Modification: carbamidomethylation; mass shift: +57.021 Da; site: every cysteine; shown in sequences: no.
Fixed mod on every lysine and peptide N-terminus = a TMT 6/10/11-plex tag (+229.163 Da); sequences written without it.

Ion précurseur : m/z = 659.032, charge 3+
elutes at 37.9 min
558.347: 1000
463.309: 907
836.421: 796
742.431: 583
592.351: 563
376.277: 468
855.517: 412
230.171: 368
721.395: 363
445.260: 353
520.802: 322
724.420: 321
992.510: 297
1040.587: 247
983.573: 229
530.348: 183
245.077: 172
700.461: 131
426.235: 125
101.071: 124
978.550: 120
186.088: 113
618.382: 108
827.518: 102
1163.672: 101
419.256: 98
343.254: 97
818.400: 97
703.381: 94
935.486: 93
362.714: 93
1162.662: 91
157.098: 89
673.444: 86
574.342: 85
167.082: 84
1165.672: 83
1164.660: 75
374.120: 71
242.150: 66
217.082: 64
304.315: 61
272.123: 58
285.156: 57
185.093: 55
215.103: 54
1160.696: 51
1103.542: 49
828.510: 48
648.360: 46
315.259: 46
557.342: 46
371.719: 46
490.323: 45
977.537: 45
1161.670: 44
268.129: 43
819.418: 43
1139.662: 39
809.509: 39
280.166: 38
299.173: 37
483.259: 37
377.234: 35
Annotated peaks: {"376.277": "y1", "463.309": "y2", "592.351": "y3", "721.395": "y4", "836.421": "y5", "935.486": "y6", "992.510": "y7", "445.260": "b2", "558.347": "b3", "742.431": "b5", "855.517": "b6", "983.573": "b7", "1040.587": "b8", "1139.662": "b9", "574.342": "y3-H2O", "703.381": "y4-H2O", "1103.542": "y8-NH3", "724.420": "b5-H2O", "530.348": "a3", "827.518": "a6", "157.098": "int(GV)", "167.082": "int(PS-H2O)", "185.093": "int(PS)", "186.088": "int(QG)", "215.103": "int(VD)", "217.082": "int(ES)", "242.150": "int(QL)", "245.077": "int(DE)", "272.123": "int(GVD)", "285.156": "int(QGV)", "299.173": "int(LQG)", "374.120": "int(DEE)", "426.235": "int(QLPS)", "483.259": "int(PSLQG)", "101.071": "immonium Q", "230.171": "tag ion"}
Proposed peptides:
1. SQLPSLQGVDEESK, probability 0.99
Modifications: only the fixed ones; Explained intensity: 80%; Bond coverage: 11 of 13; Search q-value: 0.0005; Source protein: Prolactin (Prl, P01237)

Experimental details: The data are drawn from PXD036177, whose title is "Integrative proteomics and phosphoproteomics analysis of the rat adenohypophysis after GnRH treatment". This one is from Rattus norvegicus. Sample details: material: adenohypophysis; multiplexed conditions: negative control and GnRH (gonadorelin) treated. The peptides come from proteins digested with trypsin. Which instrument and fragmentation? Q Exactive HF and HCD.